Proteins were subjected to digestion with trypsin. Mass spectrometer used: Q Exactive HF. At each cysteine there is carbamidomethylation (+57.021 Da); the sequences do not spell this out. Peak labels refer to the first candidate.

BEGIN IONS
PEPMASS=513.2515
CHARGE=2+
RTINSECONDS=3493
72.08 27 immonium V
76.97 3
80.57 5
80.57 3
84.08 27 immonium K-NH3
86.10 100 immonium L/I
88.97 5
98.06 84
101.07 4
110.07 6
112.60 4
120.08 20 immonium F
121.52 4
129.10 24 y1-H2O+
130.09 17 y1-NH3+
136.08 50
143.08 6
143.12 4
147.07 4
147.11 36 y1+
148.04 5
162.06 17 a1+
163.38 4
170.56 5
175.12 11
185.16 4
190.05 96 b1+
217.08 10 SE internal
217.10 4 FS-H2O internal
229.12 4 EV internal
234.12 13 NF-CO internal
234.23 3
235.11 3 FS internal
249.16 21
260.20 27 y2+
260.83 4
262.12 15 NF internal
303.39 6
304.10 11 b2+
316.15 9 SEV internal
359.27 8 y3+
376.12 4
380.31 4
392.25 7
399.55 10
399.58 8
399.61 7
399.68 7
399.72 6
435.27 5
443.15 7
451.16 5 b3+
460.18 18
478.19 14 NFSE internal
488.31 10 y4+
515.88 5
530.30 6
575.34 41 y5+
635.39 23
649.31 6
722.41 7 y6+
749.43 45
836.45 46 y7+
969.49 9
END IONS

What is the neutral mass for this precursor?
Computed: 1024.488 Da. Method: (m/z − 1.00728) × 2.

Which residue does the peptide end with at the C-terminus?
K, lysine.

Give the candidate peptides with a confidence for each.
1. [Acetyl]-M[Oxidation]NFSEVLK | firm, 99%

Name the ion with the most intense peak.
At m/z 86.10: immonium L/I, corresponding to the immonium ion of leucine or isoleucine.

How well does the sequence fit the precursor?
Theoretical m/z 513.2522; mass error -1.4 ppm.